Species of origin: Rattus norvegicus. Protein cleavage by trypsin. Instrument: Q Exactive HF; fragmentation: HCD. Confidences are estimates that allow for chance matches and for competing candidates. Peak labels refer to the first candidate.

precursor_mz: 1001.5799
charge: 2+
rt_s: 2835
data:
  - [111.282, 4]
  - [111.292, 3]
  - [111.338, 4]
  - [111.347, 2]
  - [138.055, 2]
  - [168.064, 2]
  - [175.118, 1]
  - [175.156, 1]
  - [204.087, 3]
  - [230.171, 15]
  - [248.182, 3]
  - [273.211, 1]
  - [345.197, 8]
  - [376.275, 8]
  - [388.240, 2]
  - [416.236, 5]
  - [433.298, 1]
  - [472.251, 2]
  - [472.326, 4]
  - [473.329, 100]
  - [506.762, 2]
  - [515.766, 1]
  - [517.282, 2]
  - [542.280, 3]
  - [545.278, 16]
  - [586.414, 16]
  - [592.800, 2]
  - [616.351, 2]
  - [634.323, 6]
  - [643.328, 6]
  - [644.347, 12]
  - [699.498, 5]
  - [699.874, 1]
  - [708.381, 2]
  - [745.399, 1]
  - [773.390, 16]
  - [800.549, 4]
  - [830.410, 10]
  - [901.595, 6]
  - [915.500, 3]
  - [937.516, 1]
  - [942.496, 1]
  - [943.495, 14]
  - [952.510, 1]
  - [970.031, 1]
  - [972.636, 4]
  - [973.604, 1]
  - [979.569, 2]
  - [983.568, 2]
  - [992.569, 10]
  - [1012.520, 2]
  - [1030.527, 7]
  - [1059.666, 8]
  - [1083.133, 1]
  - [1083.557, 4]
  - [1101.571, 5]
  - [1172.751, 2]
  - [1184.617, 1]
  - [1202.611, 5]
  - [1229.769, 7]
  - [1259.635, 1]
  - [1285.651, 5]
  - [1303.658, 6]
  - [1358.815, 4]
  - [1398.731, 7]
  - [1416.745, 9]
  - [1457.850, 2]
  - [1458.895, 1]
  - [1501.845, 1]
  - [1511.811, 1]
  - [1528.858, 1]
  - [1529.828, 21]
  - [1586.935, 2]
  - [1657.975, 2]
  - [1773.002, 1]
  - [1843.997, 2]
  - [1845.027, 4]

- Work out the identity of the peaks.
  473.329: y2 | 1529.828: b13 | 773.390: b5 | 545.278: b3 | 586.414: y3 | 230.171: cleaved tag | 943.495: b7 | 644.347: b4 | 992.569: p-H2O++ | 830.410: b6 | 1416.745: b12 | 1059.666: y8 | 376.275: y1 | 345.197: b1 | 1398.731: b12-H2O | 1229.769: y10 | 1030.527: b8 | 901.595: y6 | 1303.658: b11 | 1202.611: b10 | 1285.651: b11-H2O | 699.498: y4 | 1101.571: b9 | 416.236: b2 | 1358.815: y11 | 800.549: y5 | 972.636: y7 | 1083.557: b9-H2O | 915.500: a7 | 1172.751: y9 | 616.351: a4 | 1012.520: b8-H2O | 517.282: a3 | 1586.935: y13 | 388.240: a2 | 1657.975: y14 | 745.399: a5 | 1511.811: b13-H2O

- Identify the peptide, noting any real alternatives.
  [TMT6plex]-DAEVEGLSATTLLPK[TMT6plex]
Probability: 99%
Other candidates: none

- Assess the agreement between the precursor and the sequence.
  The calculated m/z is 1001.5773, so the error is +2.6 ppm.

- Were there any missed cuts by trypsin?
  None present.

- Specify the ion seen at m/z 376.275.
  mz=376.275; ion=y1; description=the last residue (K), charge 1+